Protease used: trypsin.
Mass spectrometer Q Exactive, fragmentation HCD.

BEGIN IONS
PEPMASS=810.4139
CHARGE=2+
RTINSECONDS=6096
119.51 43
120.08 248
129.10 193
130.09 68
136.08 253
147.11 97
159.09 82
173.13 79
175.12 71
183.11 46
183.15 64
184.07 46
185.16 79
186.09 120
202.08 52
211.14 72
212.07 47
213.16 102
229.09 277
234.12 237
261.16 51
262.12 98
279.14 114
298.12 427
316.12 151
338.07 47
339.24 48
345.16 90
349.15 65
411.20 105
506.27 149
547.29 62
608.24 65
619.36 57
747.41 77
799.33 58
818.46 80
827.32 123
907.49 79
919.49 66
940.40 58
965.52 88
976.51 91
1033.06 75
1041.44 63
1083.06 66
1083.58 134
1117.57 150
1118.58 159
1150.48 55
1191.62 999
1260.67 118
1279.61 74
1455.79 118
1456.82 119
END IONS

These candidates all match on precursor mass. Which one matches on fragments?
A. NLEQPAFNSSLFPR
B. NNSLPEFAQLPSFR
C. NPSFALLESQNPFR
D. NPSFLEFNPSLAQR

B, namely NNSLPEFAQLPSFR. Matching b and y ions: 2 for A, 9 for B, 1 for C and 1 for D.

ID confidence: 0.99
Fragment matches: y1 (175.12), y4 (506.27), y5 (619.36), y6 (747.41), y7 (818.46), y8 (965.52), y10 (1191.62), b2 (229.09), b3 (316.12), b2-NH3 (212.07), b3-H2O (298.12), b4-H2O (411.20), LP-CO internal (183.15), NS-H2O internal (184.07), NS internal (202.08), LP internal (211.14), Imm-F (120.08)